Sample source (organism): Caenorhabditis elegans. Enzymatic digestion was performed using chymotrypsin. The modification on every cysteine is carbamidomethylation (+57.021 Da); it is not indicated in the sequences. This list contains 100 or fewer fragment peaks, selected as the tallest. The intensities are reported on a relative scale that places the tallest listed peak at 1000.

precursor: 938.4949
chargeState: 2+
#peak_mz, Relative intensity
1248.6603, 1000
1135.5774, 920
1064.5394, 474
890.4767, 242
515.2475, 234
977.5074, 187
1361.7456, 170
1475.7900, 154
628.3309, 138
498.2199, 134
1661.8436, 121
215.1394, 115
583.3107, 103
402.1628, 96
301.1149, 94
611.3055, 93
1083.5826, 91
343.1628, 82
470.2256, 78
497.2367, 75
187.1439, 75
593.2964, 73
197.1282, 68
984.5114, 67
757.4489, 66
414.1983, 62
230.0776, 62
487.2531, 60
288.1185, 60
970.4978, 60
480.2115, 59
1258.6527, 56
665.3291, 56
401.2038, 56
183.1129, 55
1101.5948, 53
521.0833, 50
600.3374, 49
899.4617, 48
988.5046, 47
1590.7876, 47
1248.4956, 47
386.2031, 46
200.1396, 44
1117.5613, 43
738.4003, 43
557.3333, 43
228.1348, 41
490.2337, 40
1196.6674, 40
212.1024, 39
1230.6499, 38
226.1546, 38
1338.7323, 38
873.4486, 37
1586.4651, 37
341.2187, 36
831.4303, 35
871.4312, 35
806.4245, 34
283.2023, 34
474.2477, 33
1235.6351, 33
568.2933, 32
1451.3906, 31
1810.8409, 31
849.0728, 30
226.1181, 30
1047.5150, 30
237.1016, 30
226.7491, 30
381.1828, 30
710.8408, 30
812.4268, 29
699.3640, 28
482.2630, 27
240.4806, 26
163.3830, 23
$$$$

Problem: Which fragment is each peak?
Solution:
- y11, 1248.6603
- y10, 1135.5774
- y9, 1064.5394
- y7, 890.4767
- b5, 515.2475
- y8, 977.5074
- y12, 1361.7456
- y13, 1475.7900
- b6, 628.3309
- b5-NH3, 498.2199
- y15, 1661.8436
- b2, 215.1394
- TADN internal, 402.1628
- ADN internal, 301.1149
- b6-NH3, 611.3055
- DNI internal, 343.1628
- b5-H2O, 497.2367
- a2, 187.1439
- b2-H2O, 197.1282
- ADNI internal, 414.1983
- DN internal, 230.0776
- a5, 487.2531
- TAD internal, 288.1185
- y5, 665.3291
- b4, 401.2038
- a6, 600.3374
- NI-CO internal, 200.1396
- y10-H2O, 1117.5613
- y13(2+), 738.4003
- NI internal, 228.1348
- y11-H2O, 1230.6499
- PK internal, 226.1546
- y7-NH3, 873.4486
- NII internal, 341.2187
- y15(2+), 831.4303
- b15(2+), 806.4245
- y10(2+), 568.2933
- y9-NH3, 1047.5150

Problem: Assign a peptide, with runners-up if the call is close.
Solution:
1. ITADNIIASSPKRDEVF, probability 99%

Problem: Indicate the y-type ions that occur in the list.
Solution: y5, y7, y8, y9, y10, y11, y12, y13 and y15.

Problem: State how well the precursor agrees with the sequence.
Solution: With a calculated m/z of 938.4942, the error comes to +0.8 ppm.

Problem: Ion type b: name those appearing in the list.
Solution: b2, b4, b5, b6 and b15.

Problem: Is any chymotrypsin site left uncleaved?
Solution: No, none.